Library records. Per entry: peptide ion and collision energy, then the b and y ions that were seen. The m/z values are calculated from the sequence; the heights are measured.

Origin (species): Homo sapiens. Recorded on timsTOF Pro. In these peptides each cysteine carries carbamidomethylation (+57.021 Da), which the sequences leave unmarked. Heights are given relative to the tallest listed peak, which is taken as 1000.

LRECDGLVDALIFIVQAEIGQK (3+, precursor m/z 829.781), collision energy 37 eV
BEGIN PEAKS
270.192 : 463 <b(2)>
332.193 : 667 <y(3)>
436.745 : 496 <y(8) 2+>
445.277 : 862 <y(4)>
529.750 : 935 <b(9) 2+>
565.269 : 708 <b(10) 2+>
566.822 : 236 <y(10) 2+>
574.320 : 504 <y(5)>
621.811 : 772 <b(11) 2+>
645.357 : 1000 <y(6)>
674.293 : 285 <b(5)>
678.353 : 659 <b(12) 2+>
731.314 : 350 <b(6)>
751.887 : 358 <b(13) 2+>
773.415 : 382 <y(7)>
844.398 : 73 <b(7)>
872.484 : 821 <y(8)>
943.467 : 187 <b(8)>
985.568 : 439 <y(9)>
1058.494 : 211 <b(9)>
1129.531 : 463 <b(10)>
1132.636 : 480 <y(10)>
1242.615 : 545 <b(11)>
1245.720 : 406 <y(11)>
1355.699 : 195 <b(12)>
1358.804 : 89 <y(12)>
1502.767 : 252 <b(13)>
END PEAKS

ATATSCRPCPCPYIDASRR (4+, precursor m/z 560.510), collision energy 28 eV
BEGIN PEAKS
245.148 : 1000 <y(4) 2+>
359.204 : 491 <y(6) 2+>
489.262 : 764 <y(8) 2+>
489.289 : 373 <y(4)>
569.277 : 209 <y(9) 2+>
604.316 : 555 <y(5)>
617.803 : 655 <y(10) 2+>
717.400 : 327 <y(6)>
746.345 : 400 <y(12) 2+>
977.516 : 91 <y(8)>
END PEAKS

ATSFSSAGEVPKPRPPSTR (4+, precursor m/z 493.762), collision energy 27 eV
BEGIN PEAKS
276.167 : 394 <y(2)>
405.733 : 574 <y(7) 2+>
494.225 : 680 <b(5)>
518.307 : 1000 <y(9) 2+>
557.304 : 664 <y(5)>
567.841 : 565 <y(10) 2+>
632.362 : 344 <y(11) 2+>
660.873 : 680 <y(12) 2+>
696.391 : 500 <y(13) 2+>
739.907 : 500 <y(14) 2+>
783.423 : 451 <y(15) 2+>
810.458 : 410 <y(7)>
1035.606 : 156 <y(9)>
1320.738 : 180 <y(12)>
END PEAKS

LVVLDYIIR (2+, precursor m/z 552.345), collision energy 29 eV
BEGIN PEAKS
312.228 : 535 <b(3)>
564.350 : 859 <y(4)>
679.377 : 493 <y(5)>
792.461 : 1000 <y(6)>
891.530 : 676 <y(7)>
990.598 : 591 <y(8)>
END PEAKS

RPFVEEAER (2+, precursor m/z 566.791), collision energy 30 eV
BEGIN PEAKS
375.199 : 485 <y(3)>
401.230 : 309 <b(3)>
504.241 : 706 <y(4)>
629.341 : 574 <b(5)>
633.284 : 912 <y(5)>
732.352 : 515 <y(6)>
758.383 : 412 <b(6)>
829.420 : 485 <b(7)>
879.421 : 162 <y(7)>
958.463 : 1000 <b(8)>
976.473 : 515 <y(8)>
END PEAKS

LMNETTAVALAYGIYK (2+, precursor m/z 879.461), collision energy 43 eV
BEGIN PEAKS
245.132 : 362 <b(2)>
310.176 : 752 <y(2)>
359.175 : 943 <b(3)>
423.260 : 867 <y(3)>
480.282 : 667 <y(4)>
488.217 : 609 <b(4)>
589.265 : 286 <b(5)>
643.345 : 838 <y(5)>
714.382 : 743 <y(6)>
761.350 : 114 <b(7)>
827.466 : 428 <y(7)>
860.418 : 352 <b(8)>
898.503 : 1000 <y(8)>
931.455 : 791 <b(9)>
997.572 : 657 <y(9)>
1044.539 : 286 <b(10)>
1068.609 : 514 <y(10)>
1115.577 : 95 <b(11)>
1169.656 : 409 <y(11)>
1270.704 : 524 <y(12)>
1278.640 : 409 <b(12)>
1399.747 : 467 <y(13)>
1513.790 : 409 <y(14)>
1644.830 : 95 <y(15)>
END PEAKS

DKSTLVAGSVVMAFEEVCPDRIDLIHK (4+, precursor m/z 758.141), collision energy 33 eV
BEGIN PEAKS
284.172 : 453 <y(2)>
358.203 : 732 <b(7) 2+>
397.256 : 674 <y(3)>
479.764 : 826 <b(10) 2+>
510.340 : 1000 <y(4)>
545.293 : 779 <b(5)>
553.819 : 791 <y(9) 2+>
633.835 : 267 <y(10) 2+>
644.361 : 500 <b(6)>
747.890 : 558 <y(12) 2+>
812.412 : 442 <y(13) 2+>
859.452 : 105 <b(9)>
885.946 : 267 <y(14) 2+>
921.464 : 116 <y(15) 2+>
958.520 : 244 <b(10)>
986.985 : 768 <y(16) 2+>
1036.519 : 732 <y(17) 2+>
1057.589 : 326 <b(11)>
1188.629 : 302 <b(12)>
1243.133 : 221 <y(22) 2+>
1266.662 : 384 <y(10)>
END PEAKS

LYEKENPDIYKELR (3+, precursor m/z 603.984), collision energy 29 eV
BEGIN PEAKS
354.706 : 1000 <y(5) 2+>
417.246 : 513 <y(3)>
495.232 : 579 <b(8) 2+>
545.341 : 447 <y(4)>
638.830 : 724 <y(10) 2+>
697.354 : 395 <b(11) 2+>
708.404 : 474 <y(5)>
767.399 : 526 <y(12) 2+>
777.378 : 118 <b(6)>
821.488 : 763 <y(6)>
848.931 : 921 <y(13) 2+>
989.457 : 263 <b(8)>
1033.568 : 368 <y(8)>
1276.653 : 237 <y(10)>
END PEAKS

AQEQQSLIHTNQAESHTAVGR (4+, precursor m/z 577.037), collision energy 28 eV
BEGIN PEAKS
329.146 : 255 <b(3)>
331.209 : 585 <y(3)>
402.246 : 776 <y(4)>
428.717 : 575 <y(8) 2+>
457.204 : 638 <b(4)>
464.236 : 840 <y(9) 2+>
503.294 : 745 <y(5)>
528.265 : 532 <y(10) 2+>
568.788 : 649 <b(10) 2+>
585.286 : 1000 <y(11) 2+>
635.810 : 479 <y(12) 2+>
640.353 : 500 <y(6)>
704.340 : 734 <y(13) 2+>
725.358 : 489 <b(13) 2+>
727.385 : 415 <y(7)>
760.882 : 489 <y(14) 2+>
856.427 : 106 <y(8)>
860.940 : 319 <y(16) 2+>
924.969 : 691 <y(17) 2+>
927.464 : 96 <y(9)>
1035.522 : 213 <b(9)>
1169.566 : 660 <y(11)>
1250.612 : 234 <b(11)>
1270.613 : 340 <y(12)>
1407.672 : 458 <y(13)>
END PEAKS

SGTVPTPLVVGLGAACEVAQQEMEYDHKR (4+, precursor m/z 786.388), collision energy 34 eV
BEGIN PEAKS
440.273 : 212 <y(3)>
682.307 : 346 <y(10) 2+>
852.483 : 212 <b(9)>
947.415 : 481 <y(15) 2+>
978.446 : 192 <y(7)>
1008.572 : 1000 <b(11)>
1011.444 : 414 <y(17) 2+>
1096.497 : 106 <y(19) 2+>
1146.031 : 221 <y(20) 2+>
1363.606 : 327 <y(10)>
1434.643 : 231 <y(11)>
END PEAKS

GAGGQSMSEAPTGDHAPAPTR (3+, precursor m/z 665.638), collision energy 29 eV
BEGIN PEAKS
243.109 : 313 <b(4)>
371.167 : 137 <b(5)>
373.219 : 228 <y(3)>
375.206 : 502 <y(7) 2+>
444.257 : 199 <y(4)>
458.199 : 118 <b(6)>
461.230 : 156 <y(9) 2+>
541.309 : 246 <y(5)>
560.281 : 1000 <y(11) 2+>
589.240 : 242 <b(7)>
595.799 : 502 <y(12) 2+>
612.346 : 299 <y(6)>
660.321 : 246 <y(13) 2+>
692.283 : 194 <b(15) 2+>
703.837 : 379 <y(14) 2+>
749.405 : 228 <y(7)>
769.357 : 370 <y(15) 2+>
805.315 : 43 <b(9)>
812.873 : 720 <y(16) 2+>
876.902 : 104 <y(17) 2+>
905.413 : 284 <y(18) 2+>
921.454 : 104 <y(9)>
933.924 : 152 <y(19) 2+>
1022.501 : 190 <y(10)>
1119.554 : 246 <y(11)>
1190.591 : 43 <y(12)>
1246.500 : 161 <b(14)>
1319.634 : 47 <y(13)>
END PEAKS

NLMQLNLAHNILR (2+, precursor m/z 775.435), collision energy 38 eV
BEGIN PEAKS
228.134 : 612 <b(2)>
359.175 : 725 <b(3)>
487.233 : 700 <b(4)>
515.330 : 112 <y(4)>
600.317 : 825 <b(5)>
652.389 : 688 <y(5)>
723.426 : 1000 <y(6)>
827.444 : 125 <b(7)>
836.510 : 600 <y(7)>
898.482 : 413 <b(8)>
950.553 : 125 <y(8)>
1063.637 : 888 <y(9)>
1191.696 : 400 <y(10)>
1322.736 : 600 <y(11)>
END PEAKS

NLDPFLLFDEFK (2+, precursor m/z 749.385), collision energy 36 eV
BEGIN PEAKS
228.134 : 456 <b(2)>
294.181 : 506 <y(2)>
343.161 : 1000 <b(3)>
423.224 : 646 <y(3)>
538.251 : 544 <y(4)>
685.319 : 671 <y(5)>
700.366 : 316 <b(6)>
798.403 : 962 <y(6)>
911.487 : 481 <y(7)>
1058.556 : 671 <y(8)>
1155.609 : 633 <y(9)>
1270.635 : 658 <y(10)>
END PEAKS

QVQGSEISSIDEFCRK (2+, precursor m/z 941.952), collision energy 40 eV
BEGIN PEAKS
356.193 : 123 <b(3)>
610.313 : 493 <y(4)>
629.289 : 288 <b(6)>
742.373 : 466 <b(7)>
829.405 : 767 <b(8)>
1054.499 : 1000 <y(8)>
1141.531 : 466 <y(9)>
1254.615 : 343 <y(10)>
1527.711 : 137 <y(13)>
END PEAKS